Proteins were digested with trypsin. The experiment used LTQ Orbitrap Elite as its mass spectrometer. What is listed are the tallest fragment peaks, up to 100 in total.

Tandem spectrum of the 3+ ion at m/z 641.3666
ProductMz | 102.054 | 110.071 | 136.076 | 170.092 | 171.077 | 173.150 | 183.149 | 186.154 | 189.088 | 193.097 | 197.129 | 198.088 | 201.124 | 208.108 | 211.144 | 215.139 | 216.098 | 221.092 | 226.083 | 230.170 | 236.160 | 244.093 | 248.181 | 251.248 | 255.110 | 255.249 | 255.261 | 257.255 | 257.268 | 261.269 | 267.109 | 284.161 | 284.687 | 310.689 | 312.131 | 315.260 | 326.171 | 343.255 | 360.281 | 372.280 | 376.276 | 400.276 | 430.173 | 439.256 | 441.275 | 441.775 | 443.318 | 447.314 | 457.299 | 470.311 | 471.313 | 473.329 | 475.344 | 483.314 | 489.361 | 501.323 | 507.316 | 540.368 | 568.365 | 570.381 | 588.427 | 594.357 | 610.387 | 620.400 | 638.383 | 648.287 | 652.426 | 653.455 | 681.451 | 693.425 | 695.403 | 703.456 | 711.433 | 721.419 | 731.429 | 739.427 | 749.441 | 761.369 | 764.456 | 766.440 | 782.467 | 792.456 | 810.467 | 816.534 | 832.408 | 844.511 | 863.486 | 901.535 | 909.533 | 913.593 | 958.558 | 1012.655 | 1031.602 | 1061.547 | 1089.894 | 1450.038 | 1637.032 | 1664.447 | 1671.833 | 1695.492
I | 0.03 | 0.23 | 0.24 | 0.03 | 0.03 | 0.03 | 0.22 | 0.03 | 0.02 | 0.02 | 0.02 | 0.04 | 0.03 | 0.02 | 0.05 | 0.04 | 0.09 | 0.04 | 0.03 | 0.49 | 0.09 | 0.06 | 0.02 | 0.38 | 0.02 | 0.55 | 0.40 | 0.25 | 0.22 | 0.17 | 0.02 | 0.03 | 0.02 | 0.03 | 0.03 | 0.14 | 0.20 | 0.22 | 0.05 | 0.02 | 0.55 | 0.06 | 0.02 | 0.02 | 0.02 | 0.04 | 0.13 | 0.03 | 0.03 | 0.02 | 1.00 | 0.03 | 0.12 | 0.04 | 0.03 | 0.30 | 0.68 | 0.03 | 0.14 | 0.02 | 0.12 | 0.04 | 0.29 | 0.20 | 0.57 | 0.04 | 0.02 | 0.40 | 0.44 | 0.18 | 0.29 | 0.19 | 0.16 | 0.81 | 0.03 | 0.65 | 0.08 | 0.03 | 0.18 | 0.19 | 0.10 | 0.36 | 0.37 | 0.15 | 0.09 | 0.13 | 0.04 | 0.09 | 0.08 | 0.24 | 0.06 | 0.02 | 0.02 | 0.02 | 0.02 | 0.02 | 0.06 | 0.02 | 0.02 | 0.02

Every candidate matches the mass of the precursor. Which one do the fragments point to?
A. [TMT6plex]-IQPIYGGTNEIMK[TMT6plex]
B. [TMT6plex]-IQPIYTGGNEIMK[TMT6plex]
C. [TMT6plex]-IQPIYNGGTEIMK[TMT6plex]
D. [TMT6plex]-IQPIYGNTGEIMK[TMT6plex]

A, i.e. [TMT6plex]-IQPIYGGTNEIMK[TMT6plex].

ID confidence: 99%
Labelled peaks: b2 471.31 | y2 507.32 | y1 376.28 | intact tag 230.17 | b4 681.45 | a4 653.46 | imm. Y 136.08 | b1 343.26 | y3 620.40 | a1 315.26 | b3 568.37 | b5 844.51 | a2 443.32 | b6 901.54 | int GGT 216.10 | y4 749.44 | b7 958.56 | y5 863.49 | int GGT-H2O 198.09 | imm. E 102.05 | y4-H2O 731.43 | a3 540.37 | y8-NH3 1061.55